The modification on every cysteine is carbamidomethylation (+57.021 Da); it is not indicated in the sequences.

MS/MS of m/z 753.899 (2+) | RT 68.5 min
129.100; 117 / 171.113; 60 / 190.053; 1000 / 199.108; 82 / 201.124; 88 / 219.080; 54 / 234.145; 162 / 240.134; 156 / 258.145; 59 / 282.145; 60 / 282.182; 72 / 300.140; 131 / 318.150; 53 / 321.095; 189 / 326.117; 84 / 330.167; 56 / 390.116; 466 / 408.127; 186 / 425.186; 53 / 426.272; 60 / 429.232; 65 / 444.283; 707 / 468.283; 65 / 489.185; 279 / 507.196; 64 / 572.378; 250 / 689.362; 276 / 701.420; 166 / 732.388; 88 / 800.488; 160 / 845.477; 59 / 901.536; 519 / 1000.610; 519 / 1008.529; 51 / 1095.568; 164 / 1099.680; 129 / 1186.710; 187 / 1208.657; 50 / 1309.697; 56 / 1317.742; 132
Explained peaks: 234.145 [y(2)], 444.283 [y(4)], 572.378 [y(5)], 701.420 [y(6)], 800.488 [y(7)], 901.536 [y(8)], 1000.610 [y(9)], 1099.680 [y(10)], 1186.710 [y(11)], 1317.742 [y(12)], 190.053 [b(1)], 321.095 [b(2)], 408.127 [b(3)], 507.196 [b(4)], 426.272 [y(4)-18], 390.116 [b(3)-18], 489.185 [b(4)-18], 201.124 [internal VT], 219.080 [internal MS], 240.134 [internal EK-18], 258.145 [internal EK], 300.140 [internal MSV-18], 318.150 [internal MSV], 330.167 [internal TVE], 429.232 [internal VTVE], 468.283 [internal EKPI]
Likeliest peptide: (+42.01)-M(+15.99)MSVVTVEKPISK
Certainty: 0.98
Modified residues: acetylation on the N-terminus and oxidation on M1 | Monoisotopic mass: 1505.7833 Da | Matched intensity: 82% | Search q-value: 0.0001

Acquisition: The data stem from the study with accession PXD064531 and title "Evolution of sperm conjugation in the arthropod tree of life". The sample: organism: Cuerna striata; material: spermatostyles (pooled from several males); extract: SDS-PAGE gel slice, in-gel tryptic digest; fraction: gel slice 3. Digest: trypsin. Analysis was carried out on Orbitrap Fusion Lumos.